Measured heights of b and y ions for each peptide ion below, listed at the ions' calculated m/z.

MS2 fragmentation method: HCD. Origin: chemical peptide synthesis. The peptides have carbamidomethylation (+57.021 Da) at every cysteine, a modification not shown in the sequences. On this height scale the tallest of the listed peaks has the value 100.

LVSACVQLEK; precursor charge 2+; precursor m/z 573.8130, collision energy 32
934.466 : 100 (y8);
213.160 : 28 (b2);
776.397 : 19 (y6);
847.434 : 13 (y7);
517.298 : 10 (y4);
389.239 : 9 (y3);
616.366 : 9 (y5);
1033.535 : 7 (y9);
147.113 : 6 (y1);
300.192 : 4 (b3);
276.155 : 3 (y2);
388.702 : 3 (y6^2);
424.221 : 1 (y7^2)

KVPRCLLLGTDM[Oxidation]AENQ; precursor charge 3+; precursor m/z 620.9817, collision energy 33
147.076 : 100 (y1);
261.119 : 55 (y2);
627.355 : 40 (b11^2);
700.873 : 22 (b12^2);
228.171 : 18 (b2);
736.392 : 14 (b13^2);
490.807 : 10 (b8^2);
434.265 : 9 (b7^2);
800.913 : 8 (b14^2);
867.523 : 8 (b7);
980.607 : 8 (b8);
754.439 : 6 (b6);
569.842 : 5 (b10^2);
377.723 : 3 (b6^2);
519.318 : 3 (b9^2);
641.355 : 3 (b5);
857.934 : 3 (b15^2);
1037.629 : 2 (b9)

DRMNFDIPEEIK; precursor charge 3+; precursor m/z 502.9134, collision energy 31
779.314 : 100 (b6);
615.335 : 94 (y5);
308.171 : 39 (y5^2);
517.219 : 25 (b4);
664.287 : 15 (b5);
260.197 : 9 (y2);
518.282 : 8 (y4);
728.419 : 7 (y6);
892.398 : 7 (b7);
147.113 : 6 (y1);
389.239 : 6 (y3);
272.135 : 4 (b2);
843.446 : 4 (y7);
390.161 : 3 (b6^2);
403.176 : 3 (b3);
332.647 : 2 (b5^2)

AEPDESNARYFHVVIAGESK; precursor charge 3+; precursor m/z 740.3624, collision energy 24
1010.000 : 100 (y18^2);
201.087 : 31 (b2);
709.310 : 17 (b12^2);
234.145 : 14 (y2);
703.398 : 14 (y7);
758.844 : 9 (b13^2);
802.467 : 9 (y8);
993.471 : 9 (b18^2);
491.246 : 6 (y5);
604.330 : 6 (y6);
903.960 : 6 (y16^2);
961.474 : 6 (y17^2);
147.113 : 3 (y1);
470.267 : 3 (y9^2);
808.379 : 3 (b14^2);
839.439 : 3 (y15^2);
939.526 : 3 (y9)

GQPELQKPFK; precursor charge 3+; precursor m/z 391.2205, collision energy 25
493.787 : 100 (y8^2);
186.087 : 18 (b2);
760.472 : 11 (y6);
391.234 : 10 (y3);
889.514 : 6 (y7);
147.113 : 4 (y1);
519.329 : 3 (y4);
647.388 : 3 (y5);
445.261 : 2 (y7^2);
380.739 : 1 (y6^2)

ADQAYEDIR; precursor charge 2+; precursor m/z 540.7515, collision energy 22
695.336 : 100 (y5);
766.373 : 76 (y6);
447.719 : 53 (y7^2);
315.130 : 51 (b3);
532.273 : 49 (y4);
386.167 : 39 (b4);
288.203 : 30 (y2);
187.071 : 23 (b2);
403.230 : 17 (y3);
894.432 : 14 (y7);
505.233 : 12 (y8^2);
549.230 : 12 (b5);
175.119 : 10 (y1);
793.300 : 5 (b7);
348.172 : 4 (y5^2);
678.273 : 3 (b6);
906.384 : 2 (b8);
1009.458 : 1 (y8)

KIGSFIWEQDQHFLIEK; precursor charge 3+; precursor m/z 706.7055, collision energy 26
938.965 : 100 (y15^2);
995.507 : 60 (y16^2);
147.113 : 42 (y1);
276.155 : 37 (y2);
736.862 : 35 (y11^2);
865.438 : 35 (b14^2);
808.896 : 33 (b13^2);
986.502 : 32 (b16^2);
646.392 : 30 (b6);
921.981 : 25 (b15^2);
1029.536 : 25 (y8);
735.362 : 23 (b12^2);
502.324 : 22 (y4);
649.392 : 22 (y5);
1157.595 : 20 (y9);
786.451 : 18 (y6);
1472.717 : 18 (y11);
242.186 : 17 (b2);
389.239 : 17 (y3);
961.514 : 17 (b8);
1204.600 : 17 (b10);
579.301 : 15 (y9^2);
793.404 : 15 (y12^2);
832.472 : 15 (b7);
866.938 : 15 (y13^2);
1286.638 : 15 (y10);
910.454 : 12 (y14^2);
457.758 : 10 (y7^2);
533.308 : 10 (b5);
914.509 : 10 (y7);
393.729 : 8 (y6^2);
515.272 : 5 (y8^2);
643.822 : 5 (y10^2);
416.739 : 3 (b7^2);
1089.573 : 3 (b9);
1332.658 : 3 (b11)

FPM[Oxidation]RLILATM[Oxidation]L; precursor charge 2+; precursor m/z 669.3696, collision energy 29
279.137 : 100 (y2);
380.185 : 71 (y3);
887.517 : 63 (b7);
958.554 : 61 (b8);
774.433 : 60 (b6);
1059.602 : 45 (b9);
595.835 : 29 (y10^2);
603.822 : 28 (b10^2);
451.222 : 24 (y4);
132.102 : 23 (y1);
564.306 : 21 (y5);
530.305 : 20 (b9^2);
661.349 : 18 (b5);
444.262 : 11 (b7^2);
479.781 : 11 (b8^2);
1206.637 : 10 (b10);
387.720 : 6 (b6^2);
1093.611 : 6 (y9);
548.265 : 5 (b4);
245.128 : 4 (b2)